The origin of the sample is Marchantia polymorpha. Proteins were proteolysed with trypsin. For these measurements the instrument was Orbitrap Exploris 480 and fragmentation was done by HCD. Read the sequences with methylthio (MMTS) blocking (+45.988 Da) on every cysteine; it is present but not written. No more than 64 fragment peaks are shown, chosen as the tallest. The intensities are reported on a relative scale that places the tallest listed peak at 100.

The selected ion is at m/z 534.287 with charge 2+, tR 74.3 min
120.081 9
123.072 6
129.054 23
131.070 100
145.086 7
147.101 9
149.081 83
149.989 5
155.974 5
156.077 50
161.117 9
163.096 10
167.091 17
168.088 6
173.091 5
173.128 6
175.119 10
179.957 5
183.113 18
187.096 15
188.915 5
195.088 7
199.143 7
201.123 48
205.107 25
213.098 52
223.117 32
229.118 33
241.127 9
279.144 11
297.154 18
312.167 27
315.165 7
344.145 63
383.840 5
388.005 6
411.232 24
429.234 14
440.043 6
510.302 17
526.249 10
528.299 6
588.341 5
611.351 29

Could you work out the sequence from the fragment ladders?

Precursor: m/z 534.287; charge: 2+; neutral mass: 1066.559 Da.

Starting from water plus a proton (19.018), the y series reads from the C-terminus:
y1 156.077: +137.059 = H
y2 213.098: +57.021 = G
y3 312.167: +99.069 = V
y4 411.232: +99.065 = V
y5 510.302: +99.070 = V
y6 611.351: +101.049 = T
Taking the last y ion from MH+ leaves 456.22 = an unassigned stretch

b series, N-terminal residue first, counted from a proton (1.007):
b2 229.118: +228.111 = a gap (could be D + L/I, or E + V, or M + P, in either order)
b3 344.145: +115.027 = D

Across the two ladders, b 344.145 to the complement of y 611.351: 113.08 = L/I

From these steps alone: [228.111]DLTVVVGH. Read L as L or I.

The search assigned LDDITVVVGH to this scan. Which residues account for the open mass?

228.111: LD, 228.111 by calculation
Total: 1066.566 Da calculated, 1066.559 Da from the precursor.

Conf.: 99%
Fragment annotation: 156.077 = y1, 195.088 = y2-H2O, 201.123 = a2, 213.098 = y2, 229.118 = b2, 312.167 = y3, 344.145 = b3, 411.232 = y4, 429.234 = int(DITV), 510.302 = y5, 611.351 = y6